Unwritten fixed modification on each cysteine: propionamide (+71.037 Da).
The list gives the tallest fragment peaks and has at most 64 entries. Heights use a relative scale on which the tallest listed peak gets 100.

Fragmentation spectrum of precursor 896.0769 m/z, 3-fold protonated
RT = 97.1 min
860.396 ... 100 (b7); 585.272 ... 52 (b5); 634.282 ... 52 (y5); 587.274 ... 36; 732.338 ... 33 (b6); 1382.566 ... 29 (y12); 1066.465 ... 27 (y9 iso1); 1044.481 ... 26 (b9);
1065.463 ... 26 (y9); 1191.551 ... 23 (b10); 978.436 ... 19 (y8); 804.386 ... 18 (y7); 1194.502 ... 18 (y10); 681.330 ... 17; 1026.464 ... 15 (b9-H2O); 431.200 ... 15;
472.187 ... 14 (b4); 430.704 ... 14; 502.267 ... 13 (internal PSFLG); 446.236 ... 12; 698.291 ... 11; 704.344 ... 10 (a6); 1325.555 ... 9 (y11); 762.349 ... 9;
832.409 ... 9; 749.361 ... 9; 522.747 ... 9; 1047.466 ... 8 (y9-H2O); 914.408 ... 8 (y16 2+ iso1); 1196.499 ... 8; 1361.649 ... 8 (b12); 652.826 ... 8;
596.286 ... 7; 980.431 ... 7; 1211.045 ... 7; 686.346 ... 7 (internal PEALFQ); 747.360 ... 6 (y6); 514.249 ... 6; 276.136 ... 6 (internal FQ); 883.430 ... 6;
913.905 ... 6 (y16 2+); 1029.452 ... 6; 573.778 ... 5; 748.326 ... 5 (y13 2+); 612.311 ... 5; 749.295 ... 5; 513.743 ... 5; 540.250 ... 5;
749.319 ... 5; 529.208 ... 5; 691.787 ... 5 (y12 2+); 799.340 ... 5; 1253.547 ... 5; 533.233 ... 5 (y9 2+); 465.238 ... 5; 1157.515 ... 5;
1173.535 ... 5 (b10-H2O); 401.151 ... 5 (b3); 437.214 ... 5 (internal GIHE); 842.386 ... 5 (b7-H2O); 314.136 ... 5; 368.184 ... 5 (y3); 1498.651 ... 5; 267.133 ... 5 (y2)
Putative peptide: CPEALFQPSFLGMESCGIHETTF 0.99
PTMs: only the fixed ones; Precursor mass error: +6.5 ppm; Intensity explained: 69%; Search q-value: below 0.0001; Measured neutral mass: 2685.209 Da; Order not shown by the fragments: C1-E3, P8-S9, H19-E20, T22-F23

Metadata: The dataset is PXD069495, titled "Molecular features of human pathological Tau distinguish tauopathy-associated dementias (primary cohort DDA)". Derived from Homo sapiens. Digestion enzyme: trypsin. Instrument used: timsTOF Pro.